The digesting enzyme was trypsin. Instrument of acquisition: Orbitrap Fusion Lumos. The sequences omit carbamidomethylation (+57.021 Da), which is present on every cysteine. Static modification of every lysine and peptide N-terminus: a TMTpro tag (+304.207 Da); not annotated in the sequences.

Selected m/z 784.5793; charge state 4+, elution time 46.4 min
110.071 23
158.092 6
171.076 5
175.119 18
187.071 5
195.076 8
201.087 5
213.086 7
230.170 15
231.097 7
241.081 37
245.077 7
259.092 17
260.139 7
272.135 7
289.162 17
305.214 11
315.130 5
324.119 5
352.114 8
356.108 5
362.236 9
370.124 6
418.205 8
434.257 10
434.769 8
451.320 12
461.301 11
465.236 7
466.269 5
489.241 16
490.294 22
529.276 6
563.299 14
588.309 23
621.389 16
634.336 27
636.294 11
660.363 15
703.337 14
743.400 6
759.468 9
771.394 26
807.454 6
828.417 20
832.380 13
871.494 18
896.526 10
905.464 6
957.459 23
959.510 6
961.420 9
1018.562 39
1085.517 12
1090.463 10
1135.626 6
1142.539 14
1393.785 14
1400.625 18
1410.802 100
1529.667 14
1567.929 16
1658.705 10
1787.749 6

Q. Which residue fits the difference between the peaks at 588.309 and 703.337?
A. A difference of 115.028 is observed; it matches aspartate (D), residue mass 115.027.

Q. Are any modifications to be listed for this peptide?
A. No reportable modification.

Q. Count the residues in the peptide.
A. 24 residues in total.

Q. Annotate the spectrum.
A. 110.071 -> H immonium | 158.092 -> y_1-NH3 | 175.119 -> y_1 | 187.071 -> int(GE) | 201.087 -> int(EA) | 231.097 -> int(EE-CO) | 241.081 -> int(EE-H2O) | 245.077 -> int(ED) | 259.092 -> int(EE) | 272.135 -> y_2-NH3 | 289.162 -> y_2 | 305.214 -> intact tag | 315.130 -> int(GEQ) | 418.205 -> y_3 | 434.257 -> b_1 | 489.241 -> y_4 | 563.299 -> b_2 | 588.309 -> y_5 | 634.336 -> b_3 | 636.294 -> b_9++ | 703.337 -> y_6 | 743.400 -> a_4 | 771.394 -> b_4 | 828.417 -> b_5 | 832.380 -> y_7 | 957.459 -> b_6 | 961.420 -> y_8 | 1085.517 -> b_7 | 1090.463 -> y_9 | 1142.539 -> b_8 | 1400.625 -> b_10 | 1529.667 -> b_11 | 1658.705 -> b_12 | 1787.749 -> b_13

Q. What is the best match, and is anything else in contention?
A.
1) EEAHGEQGEEEEEEEEEEDVAENR | 99%

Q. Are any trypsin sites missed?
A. Count: 0.

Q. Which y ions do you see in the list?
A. y1, y2, y3, y4, y5, y6, y7, y8 and y9.

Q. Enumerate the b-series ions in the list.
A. b1, b2, b3, b4, b5, b6, b7, b8, b9, b10, b11, b12 and b13.

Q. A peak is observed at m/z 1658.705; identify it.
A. That's b_12 at m/z 1658.705, in other words the first 12 residues (EEAHGEQGEEEE), charge 1+.